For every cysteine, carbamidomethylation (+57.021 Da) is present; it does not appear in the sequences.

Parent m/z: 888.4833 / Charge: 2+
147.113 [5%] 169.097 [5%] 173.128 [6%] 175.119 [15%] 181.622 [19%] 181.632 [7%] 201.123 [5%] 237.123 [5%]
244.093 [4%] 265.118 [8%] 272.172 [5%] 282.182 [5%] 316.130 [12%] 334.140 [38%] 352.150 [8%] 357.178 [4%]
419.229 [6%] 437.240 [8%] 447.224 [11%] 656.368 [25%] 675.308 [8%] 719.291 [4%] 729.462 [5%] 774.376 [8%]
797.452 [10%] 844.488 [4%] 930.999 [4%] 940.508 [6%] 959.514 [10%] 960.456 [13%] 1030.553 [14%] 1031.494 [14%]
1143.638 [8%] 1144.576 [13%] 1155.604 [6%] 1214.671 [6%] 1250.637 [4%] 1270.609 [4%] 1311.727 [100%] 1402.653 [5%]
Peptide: YTSIPALADDILQLSR (prob. 0.99)
Modifications: none
Monoisotopic mass: 1774.9465 Da
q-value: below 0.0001
Residues the ladder does not order: Y1-T2, I11-S15
Peak labels:
- 169.097: internal PA
- 173.128: internal SI-28
- 175.119: y1
- 201.123: internal SI
- 237.123: a2
- 265.118: b2
- 282.182: internal IPA
- 334.140: b3-18
- 352.150: b3
- 447.224: b4-18
- 656.368: y12^2+
- 729.462: y6
- 844.488: y7
- 959.514: y8
- 1030.553: y9
- 1143.638: y10
- 1214.671: y11
- 1311.727: y12
Likely also present: YLQDLLAWVEENQR (2+, m/z 888.95): y5 675.308, y6 774.376, y7 960.456, y8 1031.494, y9 1144.576

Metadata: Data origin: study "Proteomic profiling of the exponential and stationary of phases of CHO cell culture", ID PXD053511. This one is from Cricetulus griseus. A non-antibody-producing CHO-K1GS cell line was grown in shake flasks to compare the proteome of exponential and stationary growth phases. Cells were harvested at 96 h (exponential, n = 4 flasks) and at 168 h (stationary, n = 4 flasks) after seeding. The sample: strain: CHO-K1GS (non-antibody producing); material: cell pellet; medium: CD FortiCHO with 4 mM L-glutamine; treatment: cycloheximide before harvest; dose: 100 µg/ml for 5 min; time: 96 h (exponential phase). Protease for the digest: trypsin. Acquisition details: instrument Orbitrap Eclipse, fragmentation HCD.